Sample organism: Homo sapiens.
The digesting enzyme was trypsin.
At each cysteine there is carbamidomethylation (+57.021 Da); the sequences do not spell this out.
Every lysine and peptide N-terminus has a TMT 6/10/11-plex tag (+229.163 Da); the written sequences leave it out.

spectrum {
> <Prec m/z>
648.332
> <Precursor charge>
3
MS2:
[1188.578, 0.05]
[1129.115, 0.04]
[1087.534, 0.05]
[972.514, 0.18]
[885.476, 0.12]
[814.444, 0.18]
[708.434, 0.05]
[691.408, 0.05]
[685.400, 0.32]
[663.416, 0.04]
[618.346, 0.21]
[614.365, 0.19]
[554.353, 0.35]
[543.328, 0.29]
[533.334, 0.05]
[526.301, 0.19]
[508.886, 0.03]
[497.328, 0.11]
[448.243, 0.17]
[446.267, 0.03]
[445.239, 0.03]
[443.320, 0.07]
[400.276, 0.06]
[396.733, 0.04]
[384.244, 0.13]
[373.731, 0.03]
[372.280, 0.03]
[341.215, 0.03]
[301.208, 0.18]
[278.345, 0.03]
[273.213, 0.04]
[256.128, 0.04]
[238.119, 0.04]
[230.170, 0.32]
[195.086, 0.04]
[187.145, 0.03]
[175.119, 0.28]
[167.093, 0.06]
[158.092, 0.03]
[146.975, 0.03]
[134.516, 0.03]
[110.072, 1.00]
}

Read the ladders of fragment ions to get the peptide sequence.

The precursor, m/z 648.332 with charge state 3+, has neutral mass 1941.974 Da.

y series | from C-terminus | start H2O + H+ (19.018):
y1 175.119: +156.101 = R
y? 446.267: +271.148 = a gap, perhaps D + R
y? 543.328: +97.061 = P
y? 614.365: +71.037 = A
y? 685.400: +71.035 = A
y? 814.444: +129.044 = E
y? 885.476: +71.032 = A
y? 972.514: +87.038 = S
y? 1087.534: +115.020 = D
y? 1188.578: +101.044 = T
Beyond the last y ion, up to the whole peptide (MH+): 754.40 = a gap, not read here

b-ion series, N-terminus onward, starting at 1.007 (a proton):
b1 301.208: +300.201 = A with the terminal +229.16
b2 448.243: +147.035 = M(+15.99)
b4 618.346: +170.103 = a gap, perhaps A + V, or G + L/I

Between the cleavages of b 618.346 and y 1188.578, by the precursor mass: 137.06 = H

Together the steps give AM[+15.9949]<gap 170.103>HTDSAEAAP<gap 271.148>R, with each open stretch written as its mass.

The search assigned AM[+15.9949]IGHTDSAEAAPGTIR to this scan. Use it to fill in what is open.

170.103: IG, 170.106 by calculation
271.148: GTI, 271.153 by calculation
The peptide's calculated mass is 1941.978 Da.

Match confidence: 99%
Fragment annotation: 175.12 [y1] | 446.27 [y4] | 543.33 [y5] | 614.37 [y6] | 685.40 [y7] | 814.44 [y8] | 885.48 [y9] | 972.51 [y10] | 1087.53 [y11] | 1188.58 [y12] | 301.21 [b1] | 448.24 [b2] | 618.35 [b4] | 158.09 [y1-NH3] | 526.30 [y5-NH3] | 384.24 [b2-CH4SO] | 497.33 [b3-CH4SO] | 554.35 [b4-CH4SO] | 691.41 [b5-CH4SO] | 273.21 [a1] | 533.33 [a3] | 238.12 [PGT-H2O internal] | 256.13 [PGT internal] | 110.07 [imm. H] | 230.17 [whole tag]